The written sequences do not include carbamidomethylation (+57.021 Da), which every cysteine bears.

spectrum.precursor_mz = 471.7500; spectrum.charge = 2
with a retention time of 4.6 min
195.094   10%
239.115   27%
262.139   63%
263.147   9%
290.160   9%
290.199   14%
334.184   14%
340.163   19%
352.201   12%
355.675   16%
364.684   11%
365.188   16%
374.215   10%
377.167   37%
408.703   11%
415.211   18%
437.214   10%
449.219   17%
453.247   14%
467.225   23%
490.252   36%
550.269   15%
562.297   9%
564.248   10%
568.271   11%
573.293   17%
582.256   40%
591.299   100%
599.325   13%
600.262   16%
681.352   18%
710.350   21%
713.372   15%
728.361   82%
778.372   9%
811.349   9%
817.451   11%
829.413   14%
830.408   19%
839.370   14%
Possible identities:
* LTHTLDDK 99%
Precursor mass error: +3.9 ppm
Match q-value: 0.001
Residues the ladder does not order: D7-K8
Ion assignments: {"262.139": "y2", "377.167": "y3", "490.252": "y4", "591.299": "y5", "728.361": "y6", "364.684": "y6++", "829.413": "y7", "415.211": "y7++", "352.201": "b3", "453.247": "b4", "681.352": "b6", "573.293": "y5-H2O", "710.350": "y6-H2O", "355.675": "y6-H2O++", "334.184": "b3-H2O", "778.372": "b7-H2O", "239.115": "int TH", "340.163": "int THT", "467.225": "int HTLD"}

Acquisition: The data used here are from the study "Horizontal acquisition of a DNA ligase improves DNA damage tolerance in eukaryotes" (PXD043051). This sample is of Adineta vaga origin. The sample: material: whole animal soluble protein extract. Proteins were subjected to digestion with trypsin. Mass spectrometer: timsTOF Pro.